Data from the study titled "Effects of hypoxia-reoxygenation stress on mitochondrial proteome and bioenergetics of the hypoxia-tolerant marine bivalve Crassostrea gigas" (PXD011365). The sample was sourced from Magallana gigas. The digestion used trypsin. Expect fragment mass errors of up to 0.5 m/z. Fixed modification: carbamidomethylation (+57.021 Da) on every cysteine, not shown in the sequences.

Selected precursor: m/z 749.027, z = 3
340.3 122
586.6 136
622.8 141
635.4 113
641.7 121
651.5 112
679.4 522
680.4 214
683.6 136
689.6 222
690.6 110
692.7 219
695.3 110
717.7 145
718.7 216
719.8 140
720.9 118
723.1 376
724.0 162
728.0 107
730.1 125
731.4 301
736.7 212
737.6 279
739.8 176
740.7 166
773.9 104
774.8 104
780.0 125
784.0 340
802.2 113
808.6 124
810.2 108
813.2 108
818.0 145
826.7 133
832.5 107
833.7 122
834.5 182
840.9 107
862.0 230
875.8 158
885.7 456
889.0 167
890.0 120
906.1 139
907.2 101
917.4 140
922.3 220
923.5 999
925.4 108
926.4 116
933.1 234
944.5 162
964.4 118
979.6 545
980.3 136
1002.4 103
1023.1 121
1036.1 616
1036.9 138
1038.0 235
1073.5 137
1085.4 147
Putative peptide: ELGPSFSLLESCDMPFFIR
Estimated confidence: probable
PTMs: only the fixed ones | Precursor neutral mass: 2244.059 Da | Order taken from the database: E1-L9
Peak assignments: 651.5: y10²⁺, 679.4: y5, 680.4: y5 13C, 784.0: b14²⁺, 810.2: y6, 832.5: b15²⁺, 906.1: b16²⁺, 925.4: y7, 944.5: b9, 979.6: b17²⁺, 1036.1: b18²⁺, 1073.5: b10, 1085.4: y8